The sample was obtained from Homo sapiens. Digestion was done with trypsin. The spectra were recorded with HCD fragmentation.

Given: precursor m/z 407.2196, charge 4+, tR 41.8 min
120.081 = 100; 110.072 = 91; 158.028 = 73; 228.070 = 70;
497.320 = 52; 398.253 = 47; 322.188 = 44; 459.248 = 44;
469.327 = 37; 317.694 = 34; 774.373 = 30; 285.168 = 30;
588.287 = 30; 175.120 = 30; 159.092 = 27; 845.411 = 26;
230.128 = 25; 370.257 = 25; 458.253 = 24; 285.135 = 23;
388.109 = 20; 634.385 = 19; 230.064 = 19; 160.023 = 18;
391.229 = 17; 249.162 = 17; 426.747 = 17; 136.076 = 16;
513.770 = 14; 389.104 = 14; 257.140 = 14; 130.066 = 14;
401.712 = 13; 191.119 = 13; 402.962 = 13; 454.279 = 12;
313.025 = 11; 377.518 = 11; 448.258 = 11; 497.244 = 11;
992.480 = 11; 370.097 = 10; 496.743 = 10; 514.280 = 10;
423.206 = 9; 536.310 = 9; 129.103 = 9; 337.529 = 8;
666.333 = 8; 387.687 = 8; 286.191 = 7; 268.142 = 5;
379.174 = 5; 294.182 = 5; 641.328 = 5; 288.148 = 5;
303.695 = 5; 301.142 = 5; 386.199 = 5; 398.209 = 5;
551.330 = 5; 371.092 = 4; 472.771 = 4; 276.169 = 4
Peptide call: RQLVHFAWEHFR - 99%
Elemental formula: C77H108N24O16; Monoisotopic mass: 1624.8375 Da; Explained intensity: 66%; Protein: Opioid growth factor receptor (OGFR, Q9NZT2); Location: 268-279; Neutral mass: 1624.849 Da
Peaks accounted for: 110.072 imm(H); 120.081 imm(F); 159.092 imm(W); 175.120 y1; 191.119 b3-NH3 2+; 230.128 y3 2+; 249.162 b4 2+; 257.140 internal HF-CO; 268.142 b2-NH3; 285.135 internal HF; 285.168 b2; 317.694 b5 2+; 322.188 y2; 370.257 a3; 379.174 y5-NH3 2+; 387.687 y5 2+; 391.229 b6 2+; 398.253 b3; 402.962 p-NH3 4+; 423.206 y6 2+; 426.747 b7 2+; 459.248 y3; 469.327 a4; 496.743 y7 2+; 497.244 y7 2+ M+1; 497.320 b4; 588.287 y4; 634.385 b5; 774.373 y5; 845.411 y6; 992.480 y7